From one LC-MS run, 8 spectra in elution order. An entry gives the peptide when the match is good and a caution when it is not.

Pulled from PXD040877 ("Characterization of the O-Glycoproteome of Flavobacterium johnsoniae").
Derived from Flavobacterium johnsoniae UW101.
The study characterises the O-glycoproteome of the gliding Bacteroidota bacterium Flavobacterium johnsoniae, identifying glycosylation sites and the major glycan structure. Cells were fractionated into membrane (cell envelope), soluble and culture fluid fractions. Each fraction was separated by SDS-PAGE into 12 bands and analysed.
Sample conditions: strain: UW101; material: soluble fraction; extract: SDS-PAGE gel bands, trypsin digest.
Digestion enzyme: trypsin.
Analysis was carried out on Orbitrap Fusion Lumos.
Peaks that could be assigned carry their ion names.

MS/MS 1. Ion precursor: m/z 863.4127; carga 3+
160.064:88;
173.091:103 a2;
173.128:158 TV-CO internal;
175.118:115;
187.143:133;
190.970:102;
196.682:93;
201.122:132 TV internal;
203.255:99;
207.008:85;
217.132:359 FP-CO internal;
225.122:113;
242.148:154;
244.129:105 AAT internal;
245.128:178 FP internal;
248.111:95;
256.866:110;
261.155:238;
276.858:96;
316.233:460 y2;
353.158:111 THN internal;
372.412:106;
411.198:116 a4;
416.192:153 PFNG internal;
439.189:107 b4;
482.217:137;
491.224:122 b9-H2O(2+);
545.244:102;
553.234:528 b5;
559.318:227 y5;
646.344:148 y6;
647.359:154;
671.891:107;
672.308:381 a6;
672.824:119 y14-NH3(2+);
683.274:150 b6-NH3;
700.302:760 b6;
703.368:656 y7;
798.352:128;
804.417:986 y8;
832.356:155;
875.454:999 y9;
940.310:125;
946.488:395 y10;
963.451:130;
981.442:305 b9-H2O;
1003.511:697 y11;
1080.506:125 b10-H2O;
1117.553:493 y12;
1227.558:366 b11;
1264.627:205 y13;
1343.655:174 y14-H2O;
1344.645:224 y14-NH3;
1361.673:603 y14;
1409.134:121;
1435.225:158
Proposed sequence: AETHNFPTTVEPFNGAATGSGGEIR[Dimethyl]
Assignment confidence: moderate

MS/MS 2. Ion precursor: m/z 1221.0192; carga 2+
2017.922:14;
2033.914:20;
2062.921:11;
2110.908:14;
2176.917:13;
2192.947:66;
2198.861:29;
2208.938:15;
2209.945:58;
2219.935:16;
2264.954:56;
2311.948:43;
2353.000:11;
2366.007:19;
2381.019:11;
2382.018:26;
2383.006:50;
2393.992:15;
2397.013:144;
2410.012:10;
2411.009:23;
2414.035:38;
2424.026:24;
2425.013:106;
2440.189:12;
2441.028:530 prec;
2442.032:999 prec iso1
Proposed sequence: RSGGGGGRFSSC[Trioxidation]GGGGGSFGAGGGFGSR
Assignment confidence: very low

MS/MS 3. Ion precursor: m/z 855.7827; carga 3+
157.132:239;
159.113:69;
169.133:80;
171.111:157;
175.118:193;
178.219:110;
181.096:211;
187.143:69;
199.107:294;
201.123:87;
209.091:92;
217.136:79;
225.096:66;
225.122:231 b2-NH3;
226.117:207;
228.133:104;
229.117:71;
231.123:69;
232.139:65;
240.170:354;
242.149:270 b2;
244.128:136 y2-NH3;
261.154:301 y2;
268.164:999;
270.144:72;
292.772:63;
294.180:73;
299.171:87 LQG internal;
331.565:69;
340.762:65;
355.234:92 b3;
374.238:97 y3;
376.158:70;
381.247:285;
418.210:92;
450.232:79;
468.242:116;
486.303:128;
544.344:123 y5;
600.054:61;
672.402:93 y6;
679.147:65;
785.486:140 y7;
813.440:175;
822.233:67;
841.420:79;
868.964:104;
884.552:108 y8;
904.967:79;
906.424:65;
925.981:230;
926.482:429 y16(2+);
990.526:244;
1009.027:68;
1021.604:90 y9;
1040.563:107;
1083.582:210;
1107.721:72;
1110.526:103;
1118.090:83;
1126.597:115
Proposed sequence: IQIMIDK[Acetyl]GMDNDKHVLQGLINK
Assignment confidence: moderate
Next best: IQIMIDKGMDNDK[Acetyl]HVLQGLINK [very low]

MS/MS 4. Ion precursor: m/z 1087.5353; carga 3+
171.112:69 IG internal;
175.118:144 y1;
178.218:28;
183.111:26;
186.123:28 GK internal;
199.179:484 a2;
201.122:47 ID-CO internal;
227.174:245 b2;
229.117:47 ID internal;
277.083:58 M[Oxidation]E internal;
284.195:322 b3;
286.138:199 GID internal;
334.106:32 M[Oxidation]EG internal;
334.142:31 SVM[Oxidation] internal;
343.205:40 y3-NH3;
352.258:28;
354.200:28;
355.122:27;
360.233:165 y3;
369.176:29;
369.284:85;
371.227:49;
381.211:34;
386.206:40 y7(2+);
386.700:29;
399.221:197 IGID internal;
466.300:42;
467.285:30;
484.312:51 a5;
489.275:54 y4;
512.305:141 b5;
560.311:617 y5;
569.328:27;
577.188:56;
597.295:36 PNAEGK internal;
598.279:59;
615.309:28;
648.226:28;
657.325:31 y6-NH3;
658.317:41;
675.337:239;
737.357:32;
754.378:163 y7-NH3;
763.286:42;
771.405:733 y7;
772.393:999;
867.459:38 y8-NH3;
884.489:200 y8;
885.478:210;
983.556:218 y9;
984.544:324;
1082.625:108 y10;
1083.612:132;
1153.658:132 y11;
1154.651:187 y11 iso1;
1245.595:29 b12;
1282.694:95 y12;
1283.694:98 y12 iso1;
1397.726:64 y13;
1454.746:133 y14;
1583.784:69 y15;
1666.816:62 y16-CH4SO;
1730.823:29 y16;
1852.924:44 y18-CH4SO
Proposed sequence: IIGIDLGTTNSC[Carbamidomethyl]VSVM[Oxidation]EGN[Deamidated]EAVVIPNAEGKR
Assignment confidence: moderate
Next best: IIGIDLGTTNSC[Carbamidomethyl]VSVM[Oxidation]EGNEAVVIPN[Deamidated]AEGKR [very low]

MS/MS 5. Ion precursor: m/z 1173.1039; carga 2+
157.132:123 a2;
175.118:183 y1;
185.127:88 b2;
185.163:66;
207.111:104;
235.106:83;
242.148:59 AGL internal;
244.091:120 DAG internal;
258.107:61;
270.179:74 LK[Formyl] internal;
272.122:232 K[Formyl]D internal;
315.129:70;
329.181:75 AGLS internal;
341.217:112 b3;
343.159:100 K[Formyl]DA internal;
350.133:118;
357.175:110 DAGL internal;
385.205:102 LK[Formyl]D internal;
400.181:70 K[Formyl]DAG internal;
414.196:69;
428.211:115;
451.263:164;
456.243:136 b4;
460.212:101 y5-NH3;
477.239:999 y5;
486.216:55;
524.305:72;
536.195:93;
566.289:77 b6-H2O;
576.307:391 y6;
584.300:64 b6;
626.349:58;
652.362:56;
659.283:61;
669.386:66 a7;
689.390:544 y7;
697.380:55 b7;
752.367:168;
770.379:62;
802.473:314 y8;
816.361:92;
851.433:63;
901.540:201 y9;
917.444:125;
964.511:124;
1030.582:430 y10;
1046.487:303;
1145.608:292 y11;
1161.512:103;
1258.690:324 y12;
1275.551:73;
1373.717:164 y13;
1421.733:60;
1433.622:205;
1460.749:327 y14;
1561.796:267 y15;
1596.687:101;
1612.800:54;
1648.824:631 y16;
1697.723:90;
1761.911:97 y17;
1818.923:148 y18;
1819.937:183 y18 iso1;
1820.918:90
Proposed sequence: ALK[Formyl]DAGLSTSDIDEVILVGGSTR
Assignment confidence: high
Stretches of unproven order: A1-L2, G19-T22

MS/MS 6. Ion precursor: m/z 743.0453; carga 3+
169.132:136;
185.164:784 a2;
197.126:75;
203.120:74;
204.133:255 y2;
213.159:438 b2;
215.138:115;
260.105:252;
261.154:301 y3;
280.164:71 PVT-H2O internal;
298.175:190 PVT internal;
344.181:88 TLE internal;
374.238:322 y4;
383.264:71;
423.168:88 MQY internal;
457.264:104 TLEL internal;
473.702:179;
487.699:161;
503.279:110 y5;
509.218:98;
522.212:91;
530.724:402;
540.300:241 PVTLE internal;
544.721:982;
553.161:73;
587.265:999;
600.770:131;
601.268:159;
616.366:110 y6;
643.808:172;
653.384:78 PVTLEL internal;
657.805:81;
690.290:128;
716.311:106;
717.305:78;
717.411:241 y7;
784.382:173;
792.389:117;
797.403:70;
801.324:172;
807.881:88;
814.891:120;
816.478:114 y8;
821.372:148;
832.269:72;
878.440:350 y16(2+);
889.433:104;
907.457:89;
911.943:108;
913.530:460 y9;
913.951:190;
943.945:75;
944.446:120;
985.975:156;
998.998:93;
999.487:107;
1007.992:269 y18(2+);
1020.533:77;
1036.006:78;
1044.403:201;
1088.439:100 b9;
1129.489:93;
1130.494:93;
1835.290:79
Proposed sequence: LVMQYATENIIPVTLELGGK, carrying a calcium ion in place of two protons (+37.947 Da) at an undetermined site
Assignment confidence: high

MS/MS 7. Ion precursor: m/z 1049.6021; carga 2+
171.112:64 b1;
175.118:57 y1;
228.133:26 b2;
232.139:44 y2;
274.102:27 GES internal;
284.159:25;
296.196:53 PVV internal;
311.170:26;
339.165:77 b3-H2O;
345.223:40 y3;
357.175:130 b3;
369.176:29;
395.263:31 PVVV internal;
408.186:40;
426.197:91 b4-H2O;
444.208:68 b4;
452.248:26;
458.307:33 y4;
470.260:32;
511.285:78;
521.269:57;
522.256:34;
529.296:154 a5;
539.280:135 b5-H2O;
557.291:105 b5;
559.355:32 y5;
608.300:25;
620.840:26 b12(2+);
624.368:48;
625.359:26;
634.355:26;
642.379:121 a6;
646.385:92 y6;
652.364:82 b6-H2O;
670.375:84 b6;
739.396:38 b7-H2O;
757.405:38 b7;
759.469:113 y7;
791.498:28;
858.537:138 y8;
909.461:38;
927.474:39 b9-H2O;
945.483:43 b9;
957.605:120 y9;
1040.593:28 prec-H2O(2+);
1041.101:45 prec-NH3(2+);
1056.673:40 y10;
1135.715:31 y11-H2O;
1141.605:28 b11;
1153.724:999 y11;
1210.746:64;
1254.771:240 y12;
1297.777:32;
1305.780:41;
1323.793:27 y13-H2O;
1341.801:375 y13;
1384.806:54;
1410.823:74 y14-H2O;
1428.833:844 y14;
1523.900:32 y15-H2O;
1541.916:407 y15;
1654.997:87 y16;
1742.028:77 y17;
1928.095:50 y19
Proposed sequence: [Acetyl]-KGESLLSSTPVVVLSTILGR
Assignment confidence: moderate
Next best: K[Acetyl]GESLLSSTPVVVLSTILGR [very low]

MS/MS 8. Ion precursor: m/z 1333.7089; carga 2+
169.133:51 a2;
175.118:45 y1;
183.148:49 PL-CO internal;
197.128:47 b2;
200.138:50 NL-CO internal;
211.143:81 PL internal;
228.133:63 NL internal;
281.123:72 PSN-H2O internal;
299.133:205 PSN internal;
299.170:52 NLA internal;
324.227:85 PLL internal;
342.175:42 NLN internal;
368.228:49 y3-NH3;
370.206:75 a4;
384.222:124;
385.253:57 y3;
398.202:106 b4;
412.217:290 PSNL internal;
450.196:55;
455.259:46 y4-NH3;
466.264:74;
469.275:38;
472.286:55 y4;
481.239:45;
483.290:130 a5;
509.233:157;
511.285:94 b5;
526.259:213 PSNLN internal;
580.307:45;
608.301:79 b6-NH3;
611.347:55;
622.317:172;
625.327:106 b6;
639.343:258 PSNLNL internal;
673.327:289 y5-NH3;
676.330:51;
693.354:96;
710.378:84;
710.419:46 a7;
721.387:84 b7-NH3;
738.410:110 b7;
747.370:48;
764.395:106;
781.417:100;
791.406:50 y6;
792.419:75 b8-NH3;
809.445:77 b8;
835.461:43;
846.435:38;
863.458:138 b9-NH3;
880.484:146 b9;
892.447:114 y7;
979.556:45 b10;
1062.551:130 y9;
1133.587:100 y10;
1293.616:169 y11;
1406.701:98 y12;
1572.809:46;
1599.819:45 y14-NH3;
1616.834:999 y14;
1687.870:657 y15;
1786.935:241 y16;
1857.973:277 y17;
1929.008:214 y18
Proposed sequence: VPSNLNLAAVAPLLC[Carbamidomethyl]AGITTW[Dioxidation]SPLR
Assignment confidence: high
Stretches of unproven order: V1-P2, S3-N4, P12-L13, G17-I18, T20-W21, P23-L24